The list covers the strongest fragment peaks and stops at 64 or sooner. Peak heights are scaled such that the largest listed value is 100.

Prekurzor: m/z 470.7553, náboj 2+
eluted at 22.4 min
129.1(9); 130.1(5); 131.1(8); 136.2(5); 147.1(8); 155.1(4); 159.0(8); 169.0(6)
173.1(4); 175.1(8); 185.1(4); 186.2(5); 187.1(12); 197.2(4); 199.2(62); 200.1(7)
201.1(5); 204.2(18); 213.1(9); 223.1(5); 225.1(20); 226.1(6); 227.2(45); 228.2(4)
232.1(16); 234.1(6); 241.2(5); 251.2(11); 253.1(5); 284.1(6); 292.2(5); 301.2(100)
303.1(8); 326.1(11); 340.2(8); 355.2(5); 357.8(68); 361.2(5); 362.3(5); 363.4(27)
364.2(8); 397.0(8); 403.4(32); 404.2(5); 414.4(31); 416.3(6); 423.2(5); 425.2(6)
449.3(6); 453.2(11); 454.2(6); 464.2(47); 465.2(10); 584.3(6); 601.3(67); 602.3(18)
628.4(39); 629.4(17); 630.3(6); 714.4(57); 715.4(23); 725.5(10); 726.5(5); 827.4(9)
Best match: LLLHCEGR, probability 0.99
Mods: none; Formula: C40H69N13O11S; Monoisotopic mass: 939.4960 Da; Matched intensity: 58%; Backbone bonds with an ion: 7 of 7; From protein: Cell adhesion molecule 3 (Cadm3, Q99N28); Position in protein: 248-255; Organism: Mus musculus; Residues whose order the peaks leave open: none
Peak labels:
ion	m/z
y1	175.1
y2	232.1
y3	361.2
y4	464.2
y5	601.3
y5++	301.2
y6	714.4
y6++	357.8
y7	827.4
y7++	414.4
b2	227.2
b3	340.2
y5-NH3	584.3
a2	199.2
y4 isotope	465.2
y5 isotope	602.3
y6 isotope	715.4

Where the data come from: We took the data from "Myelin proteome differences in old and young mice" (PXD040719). Sampled organism(s): Mus musculus. Sample conditions: strain: C57BL/6J; material: sciatic nerve myelin fraction (pooled nerves); extract: myelin isolated by sucrose gradient ultracentrifugation. Digestion enzyme: trypsin. Mass spectrometer: Orbitrap Fusion Lumos. Fragmentation method: HCD. The fragment scans are low resolution (about ±0.5 m/z).